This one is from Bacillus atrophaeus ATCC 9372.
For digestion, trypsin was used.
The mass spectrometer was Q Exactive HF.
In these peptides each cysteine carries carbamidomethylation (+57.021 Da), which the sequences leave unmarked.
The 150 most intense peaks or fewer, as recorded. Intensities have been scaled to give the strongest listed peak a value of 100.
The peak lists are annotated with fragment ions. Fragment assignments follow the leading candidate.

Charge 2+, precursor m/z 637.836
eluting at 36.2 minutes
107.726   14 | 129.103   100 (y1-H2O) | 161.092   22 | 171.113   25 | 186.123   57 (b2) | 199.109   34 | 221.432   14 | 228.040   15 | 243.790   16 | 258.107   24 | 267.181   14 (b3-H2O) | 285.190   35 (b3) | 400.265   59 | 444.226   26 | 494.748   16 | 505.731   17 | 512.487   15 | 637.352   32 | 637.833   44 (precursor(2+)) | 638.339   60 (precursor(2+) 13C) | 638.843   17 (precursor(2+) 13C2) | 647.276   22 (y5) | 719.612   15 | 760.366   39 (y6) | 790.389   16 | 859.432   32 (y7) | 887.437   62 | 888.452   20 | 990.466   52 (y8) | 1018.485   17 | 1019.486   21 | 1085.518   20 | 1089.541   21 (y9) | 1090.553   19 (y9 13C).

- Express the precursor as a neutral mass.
  It comes to 1273.657 Da, via (m/z − 1.00728) × 2.

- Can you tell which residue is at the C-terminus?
  Lysine, written K.

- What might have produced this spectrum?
  - GKVMVICENPK [very high, 99%]

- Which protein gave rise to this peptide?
  Large ribosomal subunit protein bL36 (rpmJ, A0ABM5M3Q4), residues 21 to 31.

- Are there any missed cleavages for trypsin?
  The number of missed sites is 1: after K2.

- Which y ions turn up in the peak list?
  y5, y6, y7, y8 and y9.

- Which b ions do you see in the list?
  b2 and b3.